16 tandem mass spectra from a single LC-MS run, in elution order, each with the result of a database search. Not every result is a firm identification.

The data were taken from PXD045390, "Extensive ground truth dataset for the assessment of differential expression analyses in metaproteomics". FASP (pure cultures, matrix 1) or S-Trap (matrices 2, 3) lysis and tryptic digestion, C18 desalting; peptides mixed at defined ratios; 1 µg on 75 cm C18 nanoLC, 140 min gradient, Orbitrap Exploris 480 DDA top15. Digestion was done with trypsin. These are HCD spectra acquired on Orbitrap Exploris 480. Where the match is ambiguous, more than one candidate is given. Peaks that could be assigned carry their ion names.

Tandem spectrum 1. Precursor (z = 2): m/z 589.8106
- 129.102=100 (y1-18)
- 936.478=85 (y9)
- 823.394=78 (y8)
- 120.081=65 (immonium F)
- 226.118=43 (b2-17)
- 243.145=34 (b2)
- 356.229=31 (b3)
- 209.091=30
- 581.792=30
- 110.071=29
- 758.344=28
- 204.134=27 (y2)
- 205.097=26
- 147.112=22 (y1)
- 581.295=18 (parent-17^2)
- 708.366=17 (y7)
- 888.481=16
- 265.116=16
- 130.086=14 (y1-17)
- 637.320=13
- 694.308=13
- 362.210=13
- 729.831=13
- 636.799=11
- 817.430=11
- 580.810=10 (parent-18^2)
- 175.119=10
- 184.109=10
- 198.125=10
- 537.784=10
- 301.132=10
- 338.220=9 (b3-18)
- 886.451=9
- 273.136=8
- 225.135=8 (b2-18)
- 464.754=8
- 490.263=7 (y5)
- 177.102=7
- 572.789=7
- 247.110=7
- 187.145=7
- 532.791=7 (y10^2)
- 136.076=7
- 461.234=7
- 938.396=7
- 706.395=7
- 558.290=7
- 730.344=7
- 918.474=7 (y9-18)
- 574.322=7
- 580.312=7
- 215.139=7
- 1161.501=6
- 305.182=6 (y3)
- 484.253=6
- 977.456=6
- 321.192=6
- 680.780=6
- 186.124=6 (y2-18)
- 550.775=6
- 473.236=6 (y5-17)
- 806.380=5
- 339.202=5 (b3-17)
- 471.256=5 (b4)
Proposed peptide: NKIDAFQGTGK
ID confidence: 0.99
Likely co-fragmented peptide: EYADKLAADGK [z=2] - 461.234 y5, 574.322 y6, 888.481 y9, 977.456 b9

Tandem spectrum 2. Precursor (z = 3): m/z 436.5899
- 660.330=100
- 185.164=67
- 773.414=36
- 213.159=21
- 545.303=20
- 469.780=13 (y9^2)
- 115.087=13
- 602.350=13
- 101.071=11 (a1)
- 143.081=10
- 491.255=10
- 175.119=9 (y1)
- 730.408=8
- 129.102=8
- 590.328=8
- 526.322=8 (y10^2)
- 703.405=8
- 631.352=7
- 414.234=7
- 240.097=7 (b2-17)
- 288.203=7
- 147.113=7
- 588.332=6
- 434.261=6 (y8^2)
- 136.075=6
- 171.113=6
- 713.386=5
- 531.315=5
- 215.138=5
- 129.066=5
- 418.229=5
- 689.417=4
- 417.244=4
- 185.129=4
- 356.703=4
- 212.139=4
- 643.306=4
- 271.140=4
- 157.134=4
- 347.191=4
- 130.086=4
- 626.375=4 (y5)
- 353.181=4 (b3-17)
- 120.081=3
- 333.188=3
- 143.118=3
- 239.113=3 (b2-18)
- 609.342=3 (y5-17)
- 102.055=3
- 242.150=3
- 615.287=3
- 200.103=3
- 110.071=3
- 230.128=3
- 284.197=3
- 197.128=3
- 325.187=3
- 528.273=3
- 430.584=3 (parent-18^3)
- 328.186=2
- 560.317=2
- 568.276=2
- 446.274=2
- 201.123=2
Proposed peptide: QQIAGLAPTRPR
ID confidence: 0.85

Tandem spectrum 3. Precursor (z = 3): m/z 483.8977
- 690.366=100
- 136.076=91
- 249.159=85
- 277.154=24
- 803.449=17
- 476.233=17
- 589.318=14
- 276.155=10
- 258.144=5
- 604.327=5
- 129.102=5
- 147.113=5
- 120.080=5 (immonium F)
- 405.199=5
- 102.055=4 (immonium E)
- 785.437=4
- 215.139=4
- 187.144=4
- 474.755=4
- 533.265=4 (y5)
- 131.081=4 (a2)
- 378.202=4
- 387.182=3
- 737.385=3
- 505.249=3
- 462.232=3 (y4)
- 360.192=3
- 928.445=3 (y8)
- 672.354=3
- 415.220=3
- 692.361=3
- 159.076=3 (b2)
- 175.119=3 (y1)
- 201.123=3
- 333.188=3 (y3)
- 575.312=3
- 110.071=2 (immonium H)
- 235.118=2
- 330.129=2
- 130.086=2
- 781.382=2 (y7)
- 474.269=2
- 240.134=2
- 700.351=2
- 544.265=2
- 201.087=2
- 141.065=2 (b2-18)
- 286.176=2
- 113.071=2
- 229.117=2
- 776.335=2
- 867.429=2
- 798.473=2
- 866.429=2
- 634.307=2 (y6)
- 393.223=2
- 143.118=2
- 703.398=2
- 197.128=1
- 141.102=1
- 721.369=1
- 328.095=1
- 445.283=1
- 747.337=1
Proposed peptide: GTEPHFFTAEASR
ID confidence: 0.90
Likely co-fragmented peptide: YLTLAEEK [z=2] - 147.113 y1, 276.155 y2, 277.154 b2, 378.202 b3, 405.199 y3, 476.233 y4, 589.318 y5, 690.366 y6, 803.449 y7

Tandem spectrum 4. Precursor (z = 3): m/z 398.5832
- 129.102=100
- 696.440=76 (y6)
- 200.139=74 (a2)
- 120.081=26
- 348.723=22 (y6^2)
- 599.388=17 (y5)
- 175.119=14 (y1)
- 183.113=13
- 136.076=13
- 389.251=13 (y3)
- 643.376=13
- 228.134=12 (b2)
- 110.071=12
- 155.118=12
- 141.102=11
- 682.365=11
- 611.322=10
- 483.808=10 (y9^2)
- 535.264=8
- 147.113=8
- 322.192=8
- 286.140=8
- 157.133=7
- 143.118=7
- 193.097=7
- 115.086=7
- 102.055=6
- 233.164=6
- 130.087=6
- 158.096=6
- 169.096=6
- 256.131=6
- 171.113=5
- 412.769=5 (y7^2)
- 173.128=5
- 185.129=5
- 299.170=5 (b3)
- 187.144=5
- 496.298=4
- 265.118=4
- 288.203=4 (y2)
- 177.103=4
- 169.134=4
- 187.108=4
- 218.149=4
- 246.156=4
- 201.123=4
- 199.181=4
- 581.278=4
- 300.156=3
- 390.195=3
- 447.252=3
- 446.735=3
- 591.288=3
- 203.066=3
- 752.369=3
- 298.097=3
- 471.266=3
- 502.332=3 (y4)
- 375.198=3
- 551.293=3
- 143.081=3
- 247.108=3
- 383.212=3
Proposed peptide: NIAAKPPLTIR
ID confidence: 0.99

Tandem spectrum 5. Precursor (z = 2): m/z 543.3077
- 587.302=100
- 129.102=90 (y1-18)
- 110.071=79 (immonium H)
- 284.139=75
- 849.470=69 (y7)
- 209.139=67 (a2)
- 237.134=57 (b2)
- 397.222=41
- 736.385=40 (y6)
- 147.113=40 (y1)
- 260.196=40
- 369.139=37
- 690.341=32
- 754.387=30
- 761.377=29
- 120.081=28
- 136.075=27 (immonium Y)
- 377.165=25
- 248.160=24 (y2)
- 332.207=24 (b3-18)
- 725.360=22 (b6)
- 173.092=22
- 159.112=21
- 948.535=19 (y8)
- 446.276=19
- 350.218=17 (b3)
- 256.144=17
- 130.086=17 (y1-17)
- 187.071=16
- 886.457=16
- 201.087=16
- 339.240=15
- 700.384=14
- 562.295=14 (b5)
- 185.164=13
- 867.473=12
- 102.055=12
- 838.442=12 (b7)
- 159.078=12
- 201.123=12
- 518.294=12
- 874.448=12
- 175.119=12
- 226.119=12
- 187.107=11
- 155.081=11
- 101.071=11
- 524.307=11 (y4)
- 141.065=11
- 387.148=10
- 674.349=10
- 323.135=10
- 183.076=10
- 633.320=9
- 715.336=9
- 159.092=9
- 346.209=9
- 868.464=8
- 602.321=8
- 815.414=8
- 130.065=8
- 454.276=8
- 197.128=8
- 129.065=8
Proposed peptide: HVLPDYLTK
ID confidence: 0.90

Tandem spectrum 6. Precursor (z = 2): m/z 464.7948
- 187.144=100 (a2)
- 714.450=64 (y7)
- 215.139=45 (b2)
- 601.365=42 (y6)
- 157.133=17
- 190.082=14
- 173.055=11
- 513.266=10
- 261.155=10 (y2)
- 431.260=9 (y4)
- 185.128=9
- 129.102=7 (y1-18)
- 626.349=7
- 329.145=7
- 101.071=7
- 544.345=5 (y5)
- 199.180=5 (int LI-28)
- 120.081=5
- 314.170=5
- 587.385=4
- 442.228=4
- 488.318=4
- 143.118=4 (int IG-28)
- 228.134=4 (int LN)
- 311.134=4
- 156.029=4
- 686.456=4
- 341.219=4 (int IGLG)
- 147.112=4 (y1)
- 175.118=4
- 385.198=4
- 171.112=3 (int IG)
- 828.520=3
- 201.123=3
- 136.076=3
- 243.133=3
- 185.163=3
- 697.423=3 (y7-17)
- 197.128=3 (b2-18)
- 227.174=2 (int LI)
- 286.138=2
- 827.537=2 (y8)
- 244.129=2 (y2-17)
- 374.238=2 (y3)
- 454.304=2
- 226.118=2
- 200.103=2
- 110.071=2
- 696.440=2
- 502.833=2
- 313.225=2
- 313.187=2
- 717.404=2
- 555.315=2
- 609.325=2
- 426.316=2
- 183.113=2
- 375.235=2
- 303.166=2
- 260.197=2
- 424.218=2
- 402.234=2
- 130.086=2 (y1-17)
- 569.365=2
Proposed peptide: TLIGLGLNK
ID confidence: 0.99

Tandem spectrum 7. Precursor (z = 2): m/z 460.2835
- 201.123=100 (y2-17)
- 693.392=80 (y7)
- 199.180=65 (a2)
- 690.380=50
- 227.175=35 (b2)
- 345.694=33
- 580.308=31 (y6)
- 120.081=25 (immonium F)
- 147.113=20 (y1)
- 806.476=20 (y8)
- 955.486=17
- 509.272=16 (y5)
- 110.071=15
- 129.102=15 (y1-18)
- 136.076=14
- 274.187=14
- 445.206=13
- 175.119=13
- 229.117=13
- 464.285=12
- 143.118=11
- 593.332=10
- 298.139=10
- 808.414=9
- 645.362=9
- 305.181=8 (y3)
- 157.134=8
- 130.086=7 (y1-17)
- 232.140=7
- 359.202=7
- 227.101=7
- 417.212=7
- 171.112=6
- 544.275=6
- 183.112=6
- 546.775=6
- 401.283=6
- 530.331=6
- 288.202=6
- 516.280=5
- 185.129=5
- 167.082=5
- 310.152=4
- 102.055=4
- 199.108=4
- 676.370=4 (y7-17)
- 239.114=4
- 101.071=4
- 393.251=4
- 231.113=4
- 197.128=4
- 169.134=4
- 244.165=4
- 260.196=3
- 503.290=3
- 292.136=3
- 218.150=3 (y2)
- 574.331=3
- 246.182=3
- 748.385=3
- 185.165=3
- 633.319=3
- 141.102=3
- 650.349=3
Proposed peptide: ILLAGFSAK
ID confidence: 0.99
Likely co-fragmented peptide: IATHFYDELIR [z=3] - 175.119 y1, 185.129 b2, 288.202 y2, 401.283 y3, 530.331 y4, 808.414 y6, 955.486 y7

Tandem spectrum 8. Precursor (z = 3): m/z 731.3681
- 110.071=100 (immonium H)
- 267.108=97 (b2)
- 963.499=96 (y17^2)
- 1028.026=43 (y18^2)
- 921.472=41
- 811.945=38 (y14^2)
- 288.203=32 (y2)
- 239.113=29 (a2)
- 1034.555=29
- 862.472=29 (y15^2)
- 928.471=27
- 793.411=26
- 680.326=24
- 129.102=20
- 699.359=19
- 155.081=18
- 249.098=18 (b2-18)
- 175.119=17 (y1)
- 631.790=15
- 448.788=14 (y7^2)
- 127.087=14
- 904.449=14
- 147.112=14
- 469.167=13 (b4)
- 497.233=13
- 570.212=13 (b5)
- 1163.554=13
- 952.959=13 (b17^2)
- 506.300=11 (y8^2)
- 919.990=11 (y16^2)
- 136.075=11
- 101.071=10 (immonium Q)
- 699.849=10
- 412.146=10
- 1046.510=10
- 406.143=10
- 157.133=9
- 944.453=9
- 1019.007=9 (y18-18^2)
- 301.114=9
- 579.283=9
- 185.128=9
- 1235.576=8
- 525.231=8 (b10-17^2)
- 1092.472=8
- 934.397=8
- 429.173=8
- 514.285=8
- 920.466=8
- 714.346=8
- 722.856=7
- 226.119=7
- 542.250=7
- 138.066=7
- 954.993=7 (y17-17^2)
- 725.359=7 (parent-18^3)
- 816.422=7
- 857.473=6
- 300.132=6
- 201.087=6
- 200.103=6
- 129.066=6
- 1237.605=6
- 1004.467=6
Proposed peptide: HESDTPASIQDDLLRPELR
ID confidence: 0.50
Other contenders: HESDTPASIQDDLLRPEIR (0.50)
Mass alone cannot separate the I and L versions.
Likely co-fragmented peptide: GAGNEIQLTDGM[+15.9949]LK [z=2] - 129.066 b2, 147.112 y1, 300.132 b4, 429.173 b5, 579.283 y5, 680.326 y6, 793.411 y7, 921.472 y8, 1034.555 y9

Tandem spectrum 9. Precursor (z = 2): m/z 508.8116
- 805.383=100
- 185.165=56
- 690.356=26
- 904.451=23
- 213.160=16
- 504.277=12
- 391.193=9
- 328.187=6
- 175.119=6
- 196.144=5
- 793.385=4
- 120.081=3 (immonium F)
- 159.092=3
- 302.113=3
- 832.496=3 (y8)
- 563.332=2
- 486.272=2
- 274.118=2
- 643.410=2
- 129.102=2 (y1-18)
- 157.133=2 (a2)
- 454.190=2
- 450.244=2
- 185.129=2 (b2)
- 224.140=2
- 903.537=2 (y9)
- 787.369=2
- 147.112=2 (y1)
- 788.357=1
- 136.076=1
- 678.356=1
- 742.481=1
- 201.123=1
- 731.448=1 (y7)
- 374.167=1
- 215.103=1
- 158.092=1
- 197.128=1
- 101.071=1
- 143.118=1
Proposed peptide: IATGFGPIIK
ID confidence: 0.90
Likely co-fragmented peptide: IVDWLSER [z=2] - 175.119 y1, 213.160 b2, 328.187 b3, 391.193 y3, 504.277 y4, 690.356 y5, 805.383 y6, 904.451 y7

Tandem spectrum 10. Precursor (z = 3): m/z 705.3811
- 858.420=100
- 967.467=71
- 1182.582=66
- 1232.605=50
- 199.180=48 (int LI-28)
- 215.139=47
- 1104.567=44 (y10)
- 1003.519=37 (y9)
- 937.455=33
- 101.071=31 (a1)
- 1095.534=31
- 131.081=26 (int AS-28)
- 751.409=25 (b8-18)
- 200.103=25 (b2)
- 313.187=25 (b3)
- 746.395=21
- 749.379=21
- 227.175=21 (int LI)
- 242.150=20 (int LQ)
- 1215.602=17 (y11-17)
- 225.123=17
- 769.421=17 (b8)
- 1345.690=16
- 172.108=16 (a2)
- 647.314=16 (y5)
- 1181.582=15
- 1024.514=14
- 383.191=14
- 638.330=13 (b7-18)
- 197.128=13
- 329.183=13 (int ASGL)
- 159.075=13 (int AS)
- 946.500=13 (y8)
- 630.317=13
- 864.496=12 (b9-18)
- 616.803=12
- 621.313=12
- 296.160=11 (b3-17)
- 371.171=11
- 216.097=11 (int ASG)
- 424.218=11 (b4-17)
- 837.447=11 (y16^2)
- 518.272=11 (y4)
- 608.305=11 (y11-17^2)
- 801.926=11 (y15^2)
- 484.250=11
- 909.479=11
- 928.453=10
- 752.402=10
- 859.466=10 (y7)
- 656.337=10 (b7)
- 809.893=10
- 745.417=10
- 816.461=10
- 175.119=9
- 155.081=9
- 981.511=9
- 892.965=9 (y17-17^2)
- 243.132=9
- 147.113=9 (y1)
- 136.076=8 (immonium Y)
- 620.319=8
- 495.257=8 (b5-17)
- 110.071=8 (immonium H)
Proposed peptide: QALQASGLIQTGSLVEHAYK
ID confidence: 0.99

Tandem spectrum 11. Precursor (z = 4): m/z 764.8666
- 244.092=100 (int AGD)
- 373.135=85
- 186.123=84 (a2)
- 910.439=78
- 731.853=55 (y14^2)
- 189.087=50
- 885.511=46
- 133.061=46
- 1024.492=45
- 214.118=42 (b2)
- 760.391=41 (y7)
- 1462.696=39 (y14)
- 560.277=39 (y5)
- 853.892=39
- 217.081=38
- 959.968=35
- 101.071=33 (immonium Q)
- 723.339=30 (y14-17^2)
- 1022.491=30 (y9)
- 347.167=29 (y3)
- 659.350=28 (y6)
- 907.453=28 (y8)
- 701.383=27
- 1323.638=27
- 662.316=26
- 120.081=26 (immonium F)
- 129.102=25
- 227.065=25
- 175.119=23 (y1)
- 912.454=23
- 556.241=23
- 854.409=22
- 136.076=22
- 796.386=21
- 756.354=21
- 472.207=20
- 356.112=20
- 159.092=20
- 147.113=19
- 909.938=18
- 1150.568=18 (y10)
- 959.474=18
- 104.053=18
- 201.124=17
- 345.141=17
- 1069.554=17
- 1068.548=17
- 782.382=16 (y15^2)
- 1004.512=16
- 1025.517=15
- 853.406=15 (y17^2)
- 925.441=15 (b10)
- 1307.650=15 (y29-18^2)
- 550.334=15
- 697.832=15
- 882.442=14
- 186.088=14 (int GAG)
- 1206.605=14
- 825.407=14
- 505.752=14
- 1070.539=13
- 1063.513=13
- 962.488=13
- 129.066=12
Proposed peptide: NVPNSAGDLGLGAGAGAATPGSAQDFTVNVGDR
ID confidence: 0.90

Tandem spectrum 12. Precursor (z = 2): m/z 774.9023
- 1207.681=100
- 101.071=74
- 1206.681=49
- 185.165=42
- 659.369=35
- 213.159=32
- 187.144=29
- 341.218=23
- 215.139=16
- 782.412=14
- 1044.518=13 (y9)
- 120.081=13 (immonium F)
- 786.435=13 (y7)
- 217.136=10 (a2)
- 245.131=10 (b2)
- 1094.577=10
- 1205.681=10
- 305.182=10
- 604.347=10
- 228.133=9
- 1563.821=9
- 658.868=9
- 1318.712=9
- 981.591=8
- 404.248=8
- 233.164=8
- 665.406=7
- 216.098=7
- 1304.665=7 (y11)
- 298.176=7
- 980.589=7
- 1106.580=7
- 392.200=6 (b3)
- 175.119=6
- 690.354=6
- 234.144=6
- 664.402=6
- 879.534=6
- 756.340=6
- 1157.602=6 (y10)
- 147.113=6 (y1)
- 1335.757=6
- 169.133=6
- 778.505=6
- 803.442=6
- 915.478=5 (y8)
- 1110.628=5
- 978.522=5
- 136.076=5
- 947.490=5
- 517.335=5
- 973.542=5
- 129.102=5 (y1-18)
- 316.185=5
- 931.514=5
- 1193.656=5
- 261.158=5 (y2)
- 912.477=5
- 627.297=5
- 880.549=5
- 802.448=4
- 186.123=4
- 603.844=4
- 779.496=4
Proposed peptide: LMFIEEPVLSENK
ID confidence: 0.90
Likely co-fragmented peptide: LVQPETTLFIVASK [z=2] - 213.159 b2, 234.144 y2, 305.182 y3, 341.218 b3, 404.248 y4, 517.335 y5, 664.402 y6, 1205.681 y11

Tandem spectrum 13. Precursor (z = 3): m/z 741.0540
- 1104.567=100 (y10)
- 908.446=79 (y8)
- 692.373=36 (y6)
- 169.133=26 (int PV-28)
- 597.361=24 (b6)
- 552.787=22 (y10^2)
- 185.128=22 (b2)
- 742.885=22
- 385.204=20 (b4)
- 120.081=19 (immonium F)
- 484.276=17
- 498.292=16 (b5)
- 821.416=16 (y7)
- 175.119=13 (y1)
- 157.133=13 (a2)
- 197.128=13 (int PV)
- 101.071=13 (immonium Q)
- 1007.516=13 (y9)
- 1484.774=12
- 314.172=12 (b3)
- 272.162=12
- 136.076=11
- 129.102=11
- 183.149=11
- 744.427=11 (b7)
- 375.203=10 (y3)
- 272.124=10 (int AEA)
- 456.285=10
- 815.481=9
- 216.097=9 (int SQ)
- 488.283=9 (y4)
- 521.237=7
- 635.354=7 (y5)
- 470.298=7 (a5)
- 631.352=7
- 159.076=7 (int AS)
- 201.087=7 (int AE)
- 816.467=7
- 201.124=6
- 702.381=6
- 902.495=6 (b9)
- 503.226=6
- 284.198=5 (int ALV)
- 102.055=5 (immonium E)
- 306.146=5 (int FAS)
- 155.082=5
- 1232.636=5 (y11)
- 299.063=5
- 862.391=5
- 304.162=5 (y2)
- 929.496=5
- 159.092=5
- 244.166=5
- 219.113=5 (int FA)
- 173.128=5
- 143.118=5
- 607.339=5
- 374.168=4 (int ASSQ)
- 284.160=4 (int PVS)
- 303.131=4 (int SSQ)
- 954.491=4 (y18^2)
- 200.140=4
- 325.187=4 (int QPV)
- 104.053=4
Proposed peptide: IAEALVFASSQPVSEGFLAER
ID confidence: 0.99

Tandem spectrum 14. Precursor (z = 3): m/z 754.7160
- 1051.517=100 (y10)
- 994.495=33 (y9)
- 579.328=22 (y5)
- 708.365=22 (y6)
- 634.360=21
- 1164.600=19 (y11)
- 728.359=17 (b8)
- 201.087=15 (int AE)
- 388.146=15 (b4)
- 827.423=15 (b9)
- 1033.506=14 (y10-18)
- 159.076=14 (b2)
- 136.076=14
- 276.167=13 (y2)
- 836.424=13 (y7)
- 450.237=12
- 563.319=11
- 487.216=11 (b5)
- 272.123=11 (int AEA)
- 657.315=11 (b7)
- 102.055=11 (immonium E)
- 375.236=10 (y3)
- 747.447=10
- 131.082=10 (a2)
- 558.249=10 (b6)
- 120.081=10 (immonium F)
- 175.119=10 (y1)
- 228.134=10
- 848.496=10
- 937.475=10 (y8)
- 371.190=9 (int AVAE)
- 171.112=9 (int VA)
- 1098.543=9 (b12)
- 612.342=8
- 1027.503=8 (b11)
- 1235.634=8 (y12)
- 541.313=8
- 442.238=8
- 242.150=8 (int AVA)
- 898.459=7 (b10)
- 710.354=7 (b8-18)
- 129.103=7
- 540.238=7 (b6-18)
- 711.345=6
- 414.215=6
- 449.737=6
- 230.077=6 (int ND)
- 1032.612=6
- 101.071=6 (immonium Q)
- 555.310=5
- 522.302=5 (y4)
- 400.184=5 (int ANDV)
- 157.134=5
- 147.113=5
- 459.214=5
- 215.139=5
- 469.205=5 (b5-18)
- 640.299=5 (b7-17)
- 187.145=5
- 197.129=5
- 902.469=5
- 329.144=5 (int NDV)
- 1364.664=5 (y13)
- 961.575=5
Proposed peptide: SANDVAVAVAEAIGGTQEGFVTR
ID confidence: 0.99
Likely co-fragmented peptide: INEGVDPTKLYALTLAIGM[+15.9949]VK [z=3] - 147.113 y1, 228.134 b2, 450.237 y4, 563.319 y5, 634.360 y6, 747.447 y7, 848.496 y8, 961.575 y9, 1032.612 y10

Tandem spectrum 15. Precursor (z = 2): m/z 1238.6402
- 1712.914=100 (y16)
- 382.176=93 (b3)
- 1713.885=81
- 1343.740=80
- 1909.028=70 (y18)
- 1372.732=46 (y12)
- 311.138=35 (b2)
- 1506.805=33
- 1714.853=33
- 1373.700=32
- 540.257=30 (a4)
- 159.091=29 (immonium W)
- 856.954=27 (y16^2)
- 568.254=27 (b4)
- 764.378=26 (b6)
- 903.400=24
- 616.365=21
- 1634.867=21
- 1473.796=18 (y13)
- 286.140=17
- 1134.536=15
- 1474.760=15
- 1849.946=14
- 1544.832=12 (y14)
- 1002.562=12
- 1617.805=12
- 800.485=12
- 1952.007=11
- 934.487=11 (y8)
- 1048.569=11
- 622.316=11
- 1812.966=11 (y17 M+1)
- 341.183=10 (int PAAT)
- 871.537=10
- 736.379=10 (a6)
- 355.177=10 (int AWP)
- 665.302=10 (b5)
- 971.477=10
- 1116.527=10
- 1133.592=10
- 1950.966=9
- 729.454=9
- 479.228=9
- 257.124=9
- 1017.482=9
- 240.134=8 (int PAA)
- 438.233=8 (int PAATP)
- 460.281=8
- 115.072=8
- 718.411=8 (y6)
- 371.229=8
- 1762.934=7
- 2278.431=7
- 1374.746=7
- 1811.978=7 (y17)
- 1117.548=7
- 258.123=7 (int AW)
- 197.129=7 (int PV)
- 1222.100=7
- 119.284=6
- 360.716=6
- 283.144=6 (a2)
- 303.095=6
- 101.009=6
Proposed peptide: FYAWPVPAATPELVSESETLIR
ID confidence: 0.90
Likely co-fragmented peptide: EGVIGATSQQYPLMMAALGVEAIK [z=2] - 286.140 b3, 616.365 y6, 729.454 y7, 800.485 y8, 971.477 b10, 1002.562 y10, 1134.536 b11, 1343.740 y13, 1506.805 y14, 1634.867 y15, 1762.934 y16, 1849.946 y17

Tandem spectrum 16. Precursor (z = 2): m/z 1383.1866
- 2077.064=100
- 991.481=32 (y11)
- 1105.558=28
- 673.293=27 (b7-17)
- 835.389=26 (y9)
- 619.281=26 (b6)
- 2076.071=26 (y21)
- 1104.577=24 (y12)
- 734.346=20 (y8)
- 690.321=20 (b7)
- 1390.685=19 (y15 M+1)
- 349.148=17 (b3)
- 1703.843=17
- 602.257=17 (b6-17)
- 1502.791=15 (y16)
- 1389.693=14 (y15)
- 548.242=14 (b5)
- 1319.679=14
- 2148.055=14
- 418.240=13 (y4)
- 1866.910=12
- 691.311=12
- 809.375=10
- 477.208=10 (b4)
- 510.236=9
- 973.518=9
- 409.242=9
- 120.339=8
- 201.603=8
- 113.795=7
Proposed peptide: YNAQAAAPLYAELADVLGVTGSGDATAR
ID confidence: 0.90